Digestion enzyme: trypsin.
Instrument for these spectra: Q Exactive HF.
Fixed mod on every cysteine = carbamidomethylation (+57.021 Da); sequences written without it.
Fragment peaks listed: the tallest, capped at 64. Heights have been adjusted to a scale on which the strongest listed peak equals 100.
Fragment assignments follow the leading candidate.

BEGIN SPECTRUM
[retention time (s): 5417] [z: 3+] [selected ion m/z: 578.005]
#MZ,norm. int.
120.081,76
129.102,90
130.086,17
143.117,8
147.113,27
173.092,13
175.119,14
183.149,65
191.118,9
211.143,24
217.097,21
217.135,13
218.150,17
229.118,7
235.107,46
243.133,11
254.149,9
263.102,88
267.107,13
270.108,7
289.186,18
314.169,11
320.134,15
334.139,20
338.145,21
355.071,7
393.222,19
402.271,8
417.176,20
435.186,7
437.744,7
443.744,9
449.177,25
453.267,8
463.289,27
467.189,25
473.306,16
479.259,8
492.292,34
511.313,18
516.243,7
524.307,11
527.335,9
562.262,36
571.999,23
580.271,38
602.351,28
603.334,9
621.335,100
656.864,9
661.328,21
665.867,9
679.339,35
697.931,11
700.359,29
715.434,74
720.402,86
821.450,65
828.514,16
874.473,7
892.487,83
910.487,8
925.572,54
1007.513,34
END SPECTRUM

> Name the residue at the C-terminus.
K, that is, lysine.

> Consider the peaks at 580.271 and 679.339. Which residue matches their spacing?
Between the peaks lies a gap of 99.068, matching valine (V), for which the residue mass is 99.068.

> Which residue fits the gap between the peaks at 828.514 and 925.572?
gap=97.058; residue=proline (P); residue mass=97.053

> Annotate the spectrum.
129.102	y1-H2O
715.434	y7
925.572	y9
580.271	b5
562.262	b5-H2O
679.339	b6
602.351	y6
147.113	y1
463.289	y9(2+)
449.177	b4-H2O
467.189	b4
571.999	p-H2O(3+)
661.328	b6-H2O
338.145	b3
511.313	y14(3+)
289.186	y3
130.086	y1-NH3
218.150	y2
473.306	y5
828.514	y8
320.134	b3-H2O
173.092	a2
524.307	PILEA internal
697.931	y13(2+)
314.169	LEA internal
665.867	b12(2+)
527.335	y10(2+)
656.864	b12-H2O(2+)
443.744	b8-H2O(2+)
479.259	HELV internal
453.267	PILE internal
402.271	y4

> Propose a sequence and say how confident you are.
EAHELVKPILEAIAAK
ID confidence: 99%
Lower-ranked matches: n/a
Apparently also in the isolation window: FDATVEVAFR, 2+, precursor 577.80. Ions: y1 175.119, b2 263.102, b3 334.139, y3 393.222, b4 435.186, y4 492.292, y5 621.335, y6 720.402, y7 821.450, y8 892.487, y9 1007.513